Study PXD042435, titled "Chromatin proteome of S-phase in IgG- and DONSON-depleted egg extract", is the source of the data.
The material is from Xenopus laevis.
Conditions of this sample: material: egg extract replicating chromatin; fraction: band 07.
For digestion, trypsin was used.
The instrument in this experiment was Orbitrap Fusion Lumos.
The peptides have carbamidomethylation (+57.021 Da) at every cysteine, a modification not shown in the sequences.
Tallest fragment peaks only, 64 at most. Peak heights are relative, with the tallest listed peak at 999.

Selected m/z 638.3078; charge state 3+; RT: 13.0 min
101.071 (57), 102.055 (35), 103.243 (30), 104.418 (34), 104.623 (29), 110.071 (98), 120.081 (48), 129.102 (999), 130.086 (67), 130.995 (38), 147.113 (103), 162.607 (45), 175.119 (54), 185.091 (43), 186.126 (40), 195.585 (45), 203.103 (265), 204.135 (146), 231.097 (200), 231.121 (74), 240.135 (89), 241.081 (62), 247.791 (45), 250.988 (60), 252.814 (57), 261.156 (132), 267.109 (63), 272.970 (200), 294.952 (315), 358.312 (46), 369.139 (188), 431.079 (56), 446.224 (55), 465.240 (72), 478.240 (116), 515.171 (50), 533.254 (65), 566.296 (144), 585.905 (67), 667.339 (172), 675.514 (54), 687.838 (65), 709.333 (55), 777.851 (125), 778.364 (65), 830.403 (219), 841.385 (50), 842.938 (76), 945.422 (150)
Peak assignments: 147.113 -> y1 +K | 204.135 -> y2 +G | 261.156 -> y3 +G | 465.240 -> y5 +GF | 566.296 -> y6 +T | 667.339 -> y7 +T | 830.403 -> y8 +Y | 945.422 -> y9 +D | 709.333 -> y13^2 | 777.851 -> y14^2 +H | 231.097 -> b2 +TE | 129.102 -> y1-18 | 130.086 -> y1-17 | 186.126 -> y2-18 | 478.240 -> b4-18 | 533.254 -> b9-18^2 | 203.103 -> a2 | 267.109 -> int(HE) | 101.071 -> immonium Q | 102.055 -> immonium E | 110.071 -> immonium H | 120.081 -> immonium F
Hits:
1) TEKHESQKDYTTGFGGK (99%)
Modified residues: none | Chemical formula: C82H125N23O30 | Calculated monoisotopic mass: 1911.8963 Da | Mass error: +2.8 ppm | Share of listed intensity explained: 63% | Backbone bonds with an ion: 11 of 16 | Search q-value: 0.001 | Order not fixed by the main ion series: T1-E2, E5-K8, G13-F14